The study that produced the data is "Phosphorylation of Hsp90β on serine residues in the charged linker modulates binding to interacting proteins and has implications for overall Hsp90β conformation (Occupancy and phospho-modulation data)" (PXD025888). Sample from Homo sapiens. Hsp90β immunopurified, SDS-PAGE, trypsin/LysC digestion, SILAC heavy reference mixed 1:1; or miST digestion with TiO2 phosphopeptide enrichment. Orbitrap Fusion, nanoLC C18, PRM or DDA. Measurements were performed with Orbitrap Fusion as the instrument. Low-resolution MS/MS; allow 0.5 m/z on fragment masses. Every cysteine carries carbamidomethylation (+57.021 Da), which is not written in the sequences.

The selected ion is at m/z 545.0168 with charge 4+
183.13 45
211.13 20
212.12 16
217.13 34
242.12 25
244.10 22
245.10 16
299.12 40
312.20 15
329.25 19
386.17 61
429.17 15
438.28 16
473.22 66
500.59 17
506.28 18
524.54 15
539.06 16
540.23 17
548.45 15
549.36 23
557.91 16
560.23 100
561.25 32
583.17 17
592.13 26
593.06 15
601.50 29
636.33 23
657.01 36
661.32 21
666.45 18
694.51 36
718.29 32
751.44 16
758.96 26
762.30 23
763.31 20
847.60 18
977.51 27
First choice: K(+8)PLTTSGFHHSEEGTSSSGSK(+8) - 0.99
Formula: C78[13C]12H141N23[15N]4O35
Monoisotopic mass: 2176.0367 Da
Share of listed intensity explained: 59%
Source protein: Centrosomal protein of 170 kDa (CEP170, Q5SW79)
Protein positions: 561-581
Species: Homo sapiens
Order not fixed by the main ion series: K1-S6, G7-H9, S20-K21
Peak identities:
217.13: b2-NH3
242.12: y2
299.12: y3
329.25: b3-H2O
386.17: y4
473.22: y5
506.28: b14^3
557.91: b10^2
560.23: y6
561.25: y6 13C
601.50: b11^2
636.33: b6
657.01: b12-H2O^2
661.32: y7
718.29: y8
758.96: b14^2
762.30: y15-H2O^2
977.51: b9